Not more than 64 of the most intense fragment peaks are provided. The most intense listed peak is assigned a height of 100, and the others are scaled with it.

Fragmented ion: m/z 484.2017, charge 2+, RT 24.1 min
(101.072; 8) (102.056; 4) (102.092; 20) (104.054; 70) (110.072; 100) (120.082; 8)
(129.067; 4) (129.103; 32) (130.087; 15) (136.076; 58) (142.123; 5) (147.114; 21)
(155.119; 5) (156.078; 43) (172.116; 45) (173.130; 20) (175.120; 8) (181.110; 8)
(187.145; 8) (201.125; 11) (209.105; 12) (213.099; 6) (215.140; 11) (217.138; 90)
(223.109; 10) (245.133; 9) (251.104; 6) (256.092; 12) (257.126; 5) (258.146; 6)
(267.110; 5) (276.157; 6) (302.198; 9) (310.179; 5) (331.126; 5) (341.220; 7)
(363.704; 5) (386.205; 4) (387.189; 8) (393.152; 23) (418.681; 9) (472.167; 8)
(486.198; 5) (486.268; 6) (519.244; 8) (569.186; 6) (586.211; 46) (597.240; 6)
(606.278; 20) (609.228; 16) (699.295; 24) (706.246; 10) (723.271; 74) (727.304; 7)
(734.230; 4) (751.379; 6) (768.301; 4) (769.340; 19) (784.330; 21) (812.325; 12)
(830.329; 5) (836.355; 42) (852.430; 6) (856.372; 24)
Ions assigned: 156.08 (y1); 213.10 (y2); 609.23 (y6); 723.27 (y7); 836.36 (y8); 418.68 (y8++); 245.13 (b2); 597.24 (b5); 812.33 (b8); 706.25 (y7-NH3); 217.14 (a2); 784.33 (a8); 104.05 (immonium M); 110.07 (immonium H)
What it could be:
1. MLNTDGTGH plus a sodium ion in place of a proton (+21.982 Da), site not determined, probability 90%

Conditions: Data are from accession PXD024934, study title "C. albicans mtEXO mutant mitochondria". The sample originates from Candida albicans. Recorded for this sample: material: isolated mitochondria; extract: FASP trypsin digest. Proteins were cut into peptides with trypsin. MS/MS on LTQ Orbitrap Elite, fragmentation by HCD.